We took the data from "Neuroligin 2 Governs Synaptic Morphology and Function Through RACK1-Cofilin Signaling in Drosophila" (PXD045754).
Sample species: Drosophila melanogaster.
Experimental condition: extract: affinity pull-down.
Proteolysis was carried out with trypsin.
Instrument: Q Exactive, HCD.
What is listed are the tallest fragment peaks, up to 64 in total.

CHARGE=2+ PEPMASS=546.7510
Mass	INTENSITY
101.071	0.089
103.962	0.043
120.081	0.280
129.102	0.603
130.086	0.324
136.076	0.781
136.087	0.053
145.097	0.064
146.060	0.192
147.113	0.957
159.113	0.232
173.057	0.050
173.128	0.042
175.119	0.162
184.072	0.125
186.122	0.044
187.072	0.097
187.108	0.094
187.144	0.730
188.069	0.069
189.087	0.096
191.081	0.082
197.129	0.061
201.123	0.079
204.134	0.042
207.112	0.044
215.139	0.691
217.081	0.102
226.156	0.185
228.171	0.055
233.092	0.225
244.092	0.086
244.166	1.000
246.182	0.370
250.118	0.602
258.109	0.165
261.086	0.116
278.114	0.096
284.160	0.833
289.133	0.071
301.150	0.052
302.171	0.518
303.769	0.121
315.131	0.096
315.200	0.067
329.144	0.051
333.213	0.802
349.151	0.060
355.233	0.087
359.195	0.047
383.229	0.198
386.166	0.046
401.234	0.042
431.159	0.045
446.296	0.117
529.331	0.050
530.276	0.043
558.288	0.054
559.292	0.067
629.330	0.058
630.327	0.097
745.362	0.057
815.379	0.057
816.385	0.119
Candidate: NYADAAQDPK
Estimated probability: 99%
Precursor mass error: -0.8 ppm
Bond coverage: 7 of 9
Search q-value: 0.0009
Measured neutral mass: 1091.487 Da
Assigned peaks: 101.071 is Imm-Q, 129.102 is y1-H2O, 130.086 is y1-NH3, 136.076 is Imm-Y, 147.113 is y1, 226.156 is y2-H2O, 244.166 is y2, 250.118 is a2, 258.109 is internal ADA, 261.086 is b2-NH3, 278.114 is b2, 315.131 is internal AQD, 329.144 is internal ADAA, 349.151 is b3, 359.195 is y3, 386.166 is internal DAAQ, 558.288 is y5, 629.330 is y6